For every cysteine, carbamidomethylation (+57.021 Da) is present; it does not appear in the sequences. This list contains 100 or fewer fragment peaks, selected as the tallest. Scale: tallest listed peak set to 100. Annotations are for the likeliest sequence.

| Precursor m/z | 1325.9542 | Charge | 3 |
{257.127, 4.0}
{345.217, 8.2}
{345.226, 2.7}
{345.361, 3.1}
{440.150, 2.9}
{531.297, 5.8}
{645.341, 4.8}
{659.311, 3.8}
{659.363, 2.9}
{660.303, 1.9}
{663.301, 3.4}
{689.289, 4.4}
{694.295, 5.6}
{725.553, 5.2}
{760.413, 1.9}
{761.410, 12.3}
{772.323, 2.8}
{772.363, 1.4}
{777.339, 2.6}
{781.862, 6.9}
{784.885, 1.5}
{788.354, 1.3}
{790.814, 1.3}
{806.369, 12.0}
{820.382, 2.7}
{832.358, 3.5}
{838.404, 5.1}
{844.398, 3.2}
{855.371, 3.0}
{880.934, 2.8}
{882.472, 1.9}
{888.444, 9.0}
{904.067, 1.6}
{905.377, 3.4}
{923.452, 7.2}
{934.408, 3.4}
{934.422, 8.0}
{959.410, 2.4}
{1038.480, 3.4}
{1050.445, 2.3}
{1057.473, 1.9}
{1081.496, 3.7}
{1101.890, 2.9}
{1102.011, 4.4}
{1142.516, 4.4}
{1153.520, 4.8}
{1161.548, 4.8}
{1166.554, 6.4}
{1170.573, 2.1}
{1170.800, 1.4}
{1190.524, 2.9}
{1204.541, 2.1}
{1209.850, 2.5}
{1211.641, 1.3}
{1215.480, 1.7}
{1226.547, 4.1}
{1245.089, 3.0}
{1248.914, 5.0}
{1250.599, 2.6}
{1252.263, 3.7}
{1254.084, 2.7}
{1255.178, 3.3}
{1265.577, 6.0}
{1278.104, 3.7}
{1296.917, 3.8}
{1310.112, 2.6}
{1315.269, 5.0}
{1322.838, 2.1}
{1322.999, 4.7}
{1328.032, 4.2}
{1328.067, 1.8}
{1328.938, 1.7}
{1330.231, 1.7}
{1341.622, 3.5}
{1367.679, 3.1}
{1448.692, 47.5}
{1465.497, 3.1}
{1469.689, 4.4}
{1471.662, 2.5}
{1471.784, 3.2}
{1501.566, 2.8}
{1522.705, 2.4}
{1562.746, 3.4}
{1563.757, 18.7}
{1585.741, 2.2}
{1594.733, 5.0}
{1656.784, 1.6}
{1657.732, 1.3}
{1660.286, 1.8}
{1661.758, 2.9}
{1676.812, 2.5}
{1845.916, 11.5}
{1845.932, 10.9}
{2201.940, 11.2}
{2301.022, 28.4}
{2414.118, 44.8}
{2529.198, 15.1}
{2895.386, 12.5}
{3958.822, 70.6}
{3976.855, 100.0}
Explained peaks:
* 345.23 = y3+ +GLR
* 531.30 = y4+ +W
* 659.36 = y5+ +Q
* 760.41 = y6+ +T
* 1038.48 = y8+ +DY
* 1166.55 = y9+ +Q
* 1448.69 = y12+ +PAN
* 1562.75 = y13+ +N
* 781.86 = y13++
* 838.40 = y14++ +I
* 1845.93 = y16+ +AV
* 923.45 = y16++
* 2895.39 = y25+
* 1585.74 = y27++ +QF
* 659.31 = b7+
* 806.37 = b8+ +F
* 934.42 = b9+ +Q
* 1081.50 = b10+ +F
* 1471.66 = b13+ +YNL
* 1656.78 = b15+ +GQ
* 2201.94 = b20+
* 2301.02 = b21+ +V
* 2414.12 = b22+ +I
* 788.35 = b8-H2O+
* 1226.55 = b11-H2O+
* 689.29 = int(PANQDY)
Peptide call: NGITSDAFQFYNLGQSEEEAVINPANQDYTQWGLR
P(correct): 0.99
Chemical formula: C175H255N47O60; Bonds covered: 17 of 34; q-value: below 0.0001; Organism: Flavobacterium johnsoniae

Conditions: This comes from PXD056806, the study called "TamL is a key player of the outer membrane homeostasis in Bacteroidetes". Origin (species): Flavobacterium johnsoniae. Conditions of this sample: medium: CYE medium. Digestion enzyme: trypsin. Instrument used: timsTOF Pro.